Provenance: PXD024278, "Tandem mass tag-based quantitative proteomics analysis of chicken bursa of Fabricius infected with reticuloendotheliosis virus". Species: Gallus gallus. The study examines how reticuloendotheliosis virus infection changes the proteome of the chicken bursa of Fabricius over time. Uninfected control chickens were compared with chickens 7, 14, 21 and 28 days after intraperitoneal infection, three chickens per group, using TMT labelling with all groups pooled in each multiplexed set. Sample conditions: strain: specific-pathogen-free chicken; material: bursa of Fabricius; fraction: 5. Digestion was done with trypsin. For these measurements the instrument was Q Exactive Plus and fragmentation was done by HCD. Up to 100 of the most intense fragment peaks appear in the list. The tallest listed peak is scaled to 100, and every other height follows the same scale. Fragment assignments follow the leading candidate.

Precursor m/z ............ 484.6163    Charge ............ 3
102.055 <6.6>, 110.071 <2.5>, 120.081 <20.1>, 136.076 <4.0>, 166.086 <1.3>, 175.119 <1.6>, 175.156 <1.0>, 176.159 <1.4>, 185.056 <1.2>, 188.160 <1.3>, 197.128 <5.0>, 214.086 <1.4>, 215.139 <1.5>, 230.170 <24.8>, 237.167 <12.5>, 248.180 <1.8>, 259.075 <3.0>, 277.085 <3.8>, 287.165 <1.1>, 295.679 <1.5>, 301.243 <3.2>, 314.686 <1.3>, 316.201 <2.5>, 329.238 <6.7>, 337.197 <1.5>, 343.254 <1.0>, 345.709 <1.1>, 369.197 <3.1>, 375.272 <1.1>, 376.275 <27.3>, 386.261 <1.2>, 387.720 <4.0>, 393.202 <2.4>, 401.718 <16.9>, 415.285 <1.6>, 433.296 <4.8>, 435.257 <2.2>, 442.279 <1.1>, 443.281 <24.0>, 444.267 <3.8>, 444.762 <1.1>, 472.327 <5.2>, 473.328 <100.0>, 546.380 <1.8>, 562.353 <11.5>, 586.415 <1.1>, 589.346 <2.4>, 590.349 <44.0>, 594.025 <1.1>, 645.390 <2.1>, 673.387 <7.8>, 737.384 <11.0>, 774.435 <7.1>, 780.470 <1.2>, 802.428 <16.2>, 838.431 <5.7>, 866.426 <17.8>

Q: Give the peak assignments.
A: y2 (473.328) | b3 (590.349) | y1 (376.275) | intact tag (230.170) | b2 (443.281) | imm F (120.081) | b5 (866.426) | b5-CH4SO (802.428) | y2²⁺ (237.167) | a3 (562.353) | b4 (737.384) | b4-CH4SO (673.387) | b1 (329.238) | imm E (102.055) | a5 (838.431) | int. M[Oxidation]E (277.085) | a1 (301.243) | int. M[Oxidation]E-H2O (259.075) | a2 (415.285) | y3 (586.415)

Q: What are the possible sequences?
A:
#1 [TMT6plex]-VNFM[Oxidation]EIPK[TMT6plex], probability 99%

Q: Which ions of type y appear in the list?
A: y1, y2 and y3.

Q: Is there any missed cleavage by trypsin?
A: No.

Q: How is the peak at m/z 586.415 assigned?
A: That's y3 at m/z 586.415, in other words the last 3 residues (IPK), charge 1+.

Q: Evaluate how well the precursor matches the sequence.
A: theoretical_mz=484.6159; error=+0.8 ppm.